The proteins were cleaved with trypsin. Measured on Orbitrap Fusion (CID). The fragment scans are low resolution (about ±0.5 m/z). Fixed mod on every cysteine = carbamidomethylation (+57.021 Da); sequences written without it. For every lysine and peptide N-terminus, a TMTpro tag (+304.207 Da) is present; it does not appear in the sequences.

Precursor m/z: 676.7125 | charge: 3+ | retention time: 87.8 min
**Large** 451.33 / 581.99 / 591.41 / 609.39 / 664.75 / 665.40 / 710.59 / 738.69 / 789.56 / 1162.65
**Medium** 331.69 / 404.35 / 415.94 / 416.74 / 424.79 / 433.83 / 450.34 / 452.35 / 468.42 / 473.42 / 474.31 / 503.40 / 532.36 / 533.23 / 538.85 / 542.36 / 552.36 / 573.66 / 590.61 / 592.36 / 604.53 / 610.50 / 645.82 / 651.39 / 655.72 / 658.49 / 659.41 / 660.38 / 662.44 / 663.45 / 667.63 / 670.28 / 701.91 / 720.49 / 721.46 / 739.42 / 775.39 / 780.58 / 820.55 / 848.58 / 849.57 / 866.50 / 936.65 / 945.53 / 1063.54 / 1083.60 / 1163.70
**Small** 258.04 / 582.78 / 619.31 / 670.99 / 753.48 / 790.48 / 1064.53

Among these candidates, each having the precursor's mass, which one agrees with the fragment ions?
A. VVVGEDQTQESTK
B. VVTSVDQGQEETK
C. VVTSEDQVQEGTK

The answer is C. Number of matched b and y ions: 5 for A, 7 for B and 12 for C.

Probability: 99%
Fragment assignments:
404.35  b1
433.83  y5^2
451.33  y1
452.35  y1 iso1
468.42  b6^2
503.40  b2
532.36  b7^2
552.36  y2
581.99  b8^2
591.41  y3-H2O
604.53  b3
609.39  y3
610.50  y3 iso1
645.82  b9^2
710.59  b10^2
720.49  y4-H2O
738.69  b11^2 or y4
780.58  b12-H2O^2
789.56  b12^2
820.55  b5
848.58  y5-H2O
849.57  y5-H2O iso1
866.50  y5
1063.54  b7
1064.53  b7 iso1
1162.65  b8
1163.70  b8 iso1